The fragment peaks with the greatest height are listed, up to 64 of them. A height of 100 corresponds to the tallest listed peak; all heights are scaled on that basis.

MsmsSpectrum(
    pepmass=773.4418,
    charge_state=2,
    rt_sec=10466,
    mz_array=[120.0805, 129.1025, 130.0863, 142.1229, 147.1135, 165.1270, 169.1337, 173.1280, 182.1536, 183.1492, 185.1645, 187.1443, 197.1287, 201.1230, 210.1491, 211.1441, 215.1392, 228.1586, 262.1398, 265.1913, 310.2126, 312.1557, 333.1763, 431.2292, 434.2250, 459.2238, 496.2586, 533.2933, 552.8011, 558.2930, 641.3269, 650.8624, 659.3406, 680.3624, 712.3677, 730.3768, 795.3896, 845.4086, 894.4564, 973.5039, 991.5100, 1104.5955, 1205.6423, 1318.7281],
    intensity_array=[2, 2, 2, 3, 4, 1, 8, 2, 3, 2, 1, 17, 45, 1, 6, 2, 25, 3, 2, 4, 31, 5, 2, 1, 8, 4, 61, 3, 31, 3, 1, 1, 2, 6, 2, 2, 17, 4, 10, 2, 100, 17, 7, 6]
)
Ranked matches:
1. VKITLPVDFVTADK (90%)
Calculated mass: 1544.8814 Da; Error: -8.0 ppm; Matched intensity: 93%; Cleavages seen: 12 of 13; Protein match: Phosphoglycerate kinase 1 (PGK1, P00558); Residues: 278-291; Observed mass: 1544.869 Da
Identified fragments:
120.08: F immonium
129.10: y1-H2O
130.09: y1-NH3
147.11: y1
169.13: internal PV-CO
173.13: internal VT-CO
187.14: internal IT-CO
197.13: internal PV
201.12: internal VT
211.14: b2-NH3
215.14: internal IT
262.14: y2
310.21: internal LPV
312.16: internal PVD
333.18: y3
434.23: y4
459.22: internal PVDF
496.26: y9(2+)
533.29: y5
552.80: y10(2+)
558.29: internal PVDFV
650.86: y12-H2O(2+)
659.34: internal PVDFVT
680.36: y6
795.39: y7
894.46: y8
973.50: y9-H2O
991.51: y9
1104.60: y10
1205.64: y11
1318.73: y12

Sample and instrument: Biological source: Homo sapiens. The spectra were recorded with HCD fragmentation.